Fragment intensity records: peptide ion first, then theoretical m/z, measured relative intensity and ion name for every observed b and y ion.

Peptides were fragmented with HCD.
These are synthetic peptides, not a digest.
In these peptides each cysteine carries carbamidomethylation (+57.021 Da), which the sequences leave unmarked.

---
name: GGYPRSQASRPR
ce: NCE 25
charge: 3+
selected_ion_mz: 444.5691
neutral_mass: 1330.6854
peakList:
  - {mz: 115.050, intensity: 74, ion: "b2"}
  - {mz: 175.119, intensity: 135, ion: "y1"}
  - {mz: 272.172, intensity: 161, ion: "y2"}
  - {mz: 278.114, intensity: 150, ion: "b3"}
  - {mz: 401.220, intensity: 180, ion: "y7^2+"}
  - {mz: 515.305, intensity: 82, ion: "y4"}
  - {mz: 527.797, intensity: 1000, ion: "y9^2+"}
  - {mz: 530.768, intensity: 164, ion: "b10^2+"}
  - {mz: 531.267, intensity: 133, ion: "b5"}
  - {mz: 579.294, intensity: 107, ion: "b11^2+"}
  - {mz: 609.329, intensity: 139, ion: "y10^2+"}
  - {mz: 637.839, intensity: 47, ion: "y11^2+"}

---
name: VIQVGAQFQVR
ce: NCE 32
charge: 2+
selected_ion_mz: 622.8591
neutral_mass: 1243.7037
peakList:
  - {mz: 175.119, intensity: 81, ion: "y1"}
  - {mz: 213.160, intensity: 210, ion: "b2"}
  - {mz: 274.187, intensity: 48, ion: "y2"}
  - {mz: 341.218, intensity: 438, ion: "b3"}
  - {mz: 374.709, intensity: 7, ion: "y6^2+"}
  - {mz: 402.246, intensity: 64, ion: "y3"}
  - {mz: 403.219, intensity: 4, ion: "y7^2+"}
  - {mz: 440.287, intensity: 35, ion: "b4"}
  - {mz: 452.754, intensity: 12, ion: "y8^2+"}
  - {mz: 497.308, intensity: 9, ion: "b5"}
  - {mz: 516.783, intensity: 29, ion: "y9^2+"}
  - {mz: 549.314, intensity: 173, ion: "y4"}
  - {mz: 568.345, intensity: 7, ion: "b6"}
  - {mz: 573.325, intensity: 6, ion: "y10^2+"}
  - {mz: 677.373, intensity: 160, ion: "y5"}
  - {mz: 696.404, intensity: 3, ion: "b7"}
  - {mz: 748.410, intensity: 140, ion: "y6"}
  - {mz: 805.432, intensity: 1000, ion: "y7"}
  - {mz: 843.472, intensity: 3, ion: "b8"}
  - {mz: 904.500, intensity: 567, ion: "y8"}
  - {mz: 971.531, intensity: 2, ion: "b9"}
  - {mz: 1032.558, intensity: 367, ion: "y9"}
  - {mz: 1145.643, intensity: 8, ion: "y10"}

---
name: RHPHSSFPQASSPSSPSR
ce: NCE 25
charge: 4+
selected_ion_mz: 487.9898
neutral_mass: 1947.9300
peakList:
  - {mz: 175.119, intensity: 10, ion: "y1"}
  - {mz: 180.106, intensity: 15, ion: "y3^2+"}
  - {mz: 223.622, intensity: 12, ion: "y4^2+"}
  - {mz: 264.643, intensity: 18, ion: "b4^2+"}
  - {mz: 294.167, intensity: 77, ion: "b2"}
  - {mz: 308.159, intensity: 11, ion: "b5^2+"}
  - {mz: 315.664, intensity: 653, ion: "y6^2+"}
  - {mz: 316.160, intensity: 205, ion: "b8^3+"}
  - {mz: 351.675, intensity: 35, ion: "b6^2+"}
  - {mz: 358.846, intensity: 180, ion: "b9^3+"}
  - {mz: 359.180, intensity: 214, ion: "y7^2+"}
  - {mz: 359.204, intensity: 102, ion: "y3"}
  - {mz: 382.525, intensity: 104, ion: "b10^3+"}
  - {mz: 391.220, intensity: 11, ion: "b3"}
  - {mz: 411.535, intensity: 38, ion: "b11^3+"}
  - {mz: 425.209, intensity: 451, ion: "b7^2+"}
  - {mz: 440.546, intensity: 8, ion: "b12^3+"}
  - {mz: 446.236, intensity: 119, ion: "y4"}
  - {mz: 473.736, intensity: 97, ion: "b8^2+"}
  - {mz: 528.279, intensity: 37, ion: "b4"}
  - {mz: 533.268, intensity: 254, ion: "y5"}
  - {mz: 537.765, intensity: 651, ion: "b9^2+"}
  - {mz: 550.770, intensity: 8, ion: "y11^2+"}
  - {mz: 573.284, intensity: 398, ion: "b10^2+"}
  - {mz: 598.284, intensity: 7, ion: "y17^3+"}
  - {mz: 615.311, intensity: 11, ion: "b5"}
  - {mz: 616.800, intensity: 83, ion: "b11^2+"}
  - {mz: 630.321, intensity: 1000, ion: "y6"}
  - {mz: 660.316, intensity: 62, ion: "b12^2+"}
  - {mz: 702.343, intensity: 22, ion: "b6"}
  - {mz: 717.353, intensity: 228, ion: "y7"}
  - {mz: 804.385, intensity: 132, ion: "y8"}
  - {mz: 849.411, intensity: 177, ion: "b7"}
  - {mz: 875.422, intensity: 68, ion: "y9"}

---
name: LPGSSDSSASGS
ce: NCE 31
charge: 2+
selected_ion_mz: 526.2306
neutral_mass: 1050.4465
peakList:
  - {mz: 106.050, intensity: 814, ion: "y1"}
  - {mz: 163.071, intensity: 1000, ion: "y2"}
  - {mz: 211.144, intensity: 130, ion: "b2"}
  - {mz: 250.103, intensity: 302, ion: "y3"}
  - {mz: 557.257, intensity: 143, ion: "b6"}
  - {mz: 644.289, intensity: 108, ion: "b7"}
  - {mz: 731.321, intensity: 429, ion: "b8"}
  - {mz: 802.358, intensity: 429, ion: "b9"}
  - {mz: 889.390, intensity: 175, ion: "b10"}
  - {mz: 946.411, intensity: 110, ion: "b11"}

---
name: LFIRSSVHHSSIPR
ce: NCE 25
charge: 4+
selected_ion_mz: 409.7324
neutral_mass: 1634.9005
peakList:
  - {mz: 175.119, intensity: 12, ion: "y1"}
  - {mz: 261.160, intensity: 29, ion: "b2"}
  - {mz: 265.676, intensity: 5, ion: "b4^2+"}
  - {mz: 272.172, intensity: 24, ion: "y2"}
  - {mz: 348.693, intensity: 165, ion: "y6^2+"}
  - {mz: 385.256, intensity: 10, ion: "y3"}
  - {mz: 388.881, intensity: 3, ion: "b10^3+"}
  - {mz: 417.222, intensity: 20, ion: "y7^2+"}
  - {mz: 421.562, intensity: 17, ion: "y11^3+"}
  - {mz: 459.257, intensity: 528, ion: "y12^3+"}
  - {mz: 470.772, intensity: 5, ion: "b8^2+"}
  - {mz: 472.288, intensity: 42, ion: "y4"}
  - {mz: 508.279, intensity: 1000, ion: "y13^3+"}
  - {mz: 553.789, intensity: 5, ion: "y10^2+"}
  - {mz: 559.320, intensity: 122, ion: "y5"}
  - {mz: 626.333, intensity: 11, ion: "b11^2+"}
  - {mz: 696.379, intensity: 29, ion: "y6"}
  - {mz: 803.477, intensity: 12, ion: "b7"}

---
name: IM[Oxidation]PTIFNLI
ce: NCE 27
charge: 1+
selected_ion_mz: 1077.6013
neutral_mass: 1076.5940
peakList:
  - {mz: 261.127, intensity: 580, ion: "b2"}
  - {mz: 459.227, intensity: 298, ion: "b4"}
  - {mz: 572.311, intensity: 452, ion: "b5"}
  - {mz: 719.380, intensity: 768, ion: "b6"}
  - {mz: 817.482, intensity: 1000, ion: "y7"}
  - {mz: 964.517, intensity: 128, ion: "y8"}

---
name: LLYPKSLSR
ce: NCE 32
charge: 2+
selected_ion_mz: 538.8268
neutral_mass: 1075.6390
peakList:
  - {mz: 175.119, intensity: 86, ion: "y1"}
  - {mz: 227.175, intensity: 345, ion: "b2"}
  - {mz: 262.151, intensity: 13, ion: "y2"}
  - {mz: 295.685, intensity: 43, ion: "y5^2+"}
  - {mz: 344.211, intensity: 337, ion: "y6^2+"}
  - {mz: 375.235, intensity: 19, ion: "y3"}
  - {mz: 390.239, intensity: 25, ion: "b3"}
  - {mz: 425.743, intensity: 513, ion: "y7^2+"}
  - {mz: 462.267, intensity: 111, ion: "y4"}
  - {mz: 482.285, intensity: 70, ion: "y8^2+"}
  - {mz: 590.362, intensity: 105, ion: "y5"}
  - {mz: 687.415, intensity: 1000, ion: "y6"}
  - {mz: 850.478, intensity: 308, ion: "y7"}
  - {mz: 963.562, intensity: 40, ion: "y8"}

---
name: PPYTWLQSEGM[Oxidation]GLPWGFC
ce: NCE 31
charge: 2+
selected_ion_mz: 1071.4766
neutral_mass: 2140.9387
peakList:
  - {mz: 179.048, intensity: 359, ion: "y1"}
  - {mz: 326.117, intensity: 131, ion: "y2"}
  - {mz: 358.176, intensity: 27, ion: "b3"}
  - {mz: 383.138, intensity: 129, ion: "y3"}
  - {mz: 569.218, intensity: 44, ion: "y4"}
  - {mz: 645.303, intensity: 43, ion: "b5"}
  - {mz: 666.270, intensity: 1000, ion: "y5"}
  - {mz: 758.387, intensity: 120, ion: "b6"}
  - {mz: 886.446, intensity: 114, ion: "b7"}
  - {mz: 1102.520, intensity: 30, ion: "b9"}
  - {mz: 1363.599, intensity: 36, ion: "b12"}
  - {mz: 1476.683, intensity: 141, ion: "b13"}

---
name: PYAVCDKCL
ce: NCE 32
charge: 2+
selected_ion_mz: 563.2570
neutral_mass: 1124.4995
peakList:
  - {mz: 132.102, intensity: 44, ion: "y1"}
  - {mz: 261.123, intensity: 1000, ion: "b2"}
  - {mz: 292.133, intensity: 480, ion: "y2"}
  - {mz: 332.160, intensity: 962, ion: "b3"}
  - {mz: 397.680, intensity: 18, ion: "y6^2+"}
  - {mz: 417.694, intensity: 11, ion: "b7^2+"}
  - {mz: 420.228, intensity: 307, ion: "y3"}
  - {mz: 431.229, intensity: 175, ion: "b4"}
  - {mz: 497.710, intensity: 68, ion: "b8^2+"}
  - {mz: 535.254, intensity: 220, ion: "y4"}
  - {mz: 695.285, intensity: 615, ion: "y5"}
  - {mz: 706.286, intensity: 189, ion: "b6"}
  - {mz: 794.354, intensity: 324, ion: "y6"}
  - {mz: 834.381, intensity: 102, ion: "b7"}
  - {mz: 865.391, intensity: 688, ion: "y7"}
  - {mz: 994.412, intensity: 13, ion: "b8"}
  - {mz: 1028.454, intensity: 440, ion: "y8"}

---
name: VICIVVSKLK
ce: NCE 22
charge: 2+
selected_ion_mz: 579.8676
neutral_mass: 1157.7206
peakList:
  - {mz: 147.113, intensity: 120, ion: "y1"}
  - {mz: 213.160, intensity: 315, ion: "b2"}
  - {mz: 260.197, intensity: 54, ion: "y2"}
  - {mz: 373.190, intensity: 361, ion: "b3"}
  - {mz: 388.292, intensity: 51, ion: "y3"}
  - {mz: 473.791, intensity: 1000, ion: "y8^2+"}
  - {mz: 475.324, intensity: 169, ion: "y4"}
  - {mz: 486.274, intensity: 179, ion: "b4"}
  - {mz: 530.333, intensity: 249, ion: "y9^2+"}
  - {mz: 574.392, intensity: 291, ion: "y5"}
  - {mz: 585.343, intensity: 162, ion: "b5"}
  - {mz: 673.461, intensity: 417, ion: "y6"}
  - {mz: 684.411, intensity: 59, ion: "b6"}
  - {mz: 771.443, intensity: 38, ion: "b7"}
  - {mz: 786.545, intensity: 355, ion: "y7"}
  - {mz: 946.575, intensity: 803, ion: "y8"}
  - {mz: 1012.622, intensity: 116, ion: "b9"}

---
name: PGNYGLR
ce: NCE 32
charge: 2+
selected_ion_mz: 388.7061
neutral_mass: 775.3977
peakList:
  - {mz: 155.081, intensity: 299, ion: "b2"}
  - {mz: 175.119, intensity: 341, ion: "y1"}
  - {mz: 288.203, intensity: 60, ion: "y2"}
  - {mz: 345.224, intensity: 108, ion: "y3"}
  - {mz: 508.288, intensity: 107, ion: "y4"}
  - {mz: 622.331, intensity: 180, ion: "y5"}
  - {mz: 679.352, intensity: 1000, ion: "y6"}

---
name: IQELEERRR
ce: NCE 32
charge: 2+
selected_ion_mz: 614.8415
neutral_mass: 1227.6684
peakList:
  - {mz: 175.119, intensity: 1000, ion: "y1"}
  - {mz: 242.150, intensity: 84, ion: "b2"}
  - {mz: 308.686, intensity: 140, ion: "y4^2+"}
  - {mz: 331.220, intensity: 91, ion: "y2"}
  - {mz: 371.193, intensity: 80, ion: "b3"}
  - {mz: 429.749, intensity: 144, ion: "y6^2+"}
  - {mz: 487.321, intensity: 93, ion: "y3"}
  - {mz: 527.786, intensity: 59, ion: "b8^2+"}
  - {mz: 558.299, intensity: 78, ion: "y8^2+"}
  - {mz: 898.463, intensity: 88, ion: "b7"}
  - {mz: 1054.564, intensity: 527, ion: "b8"}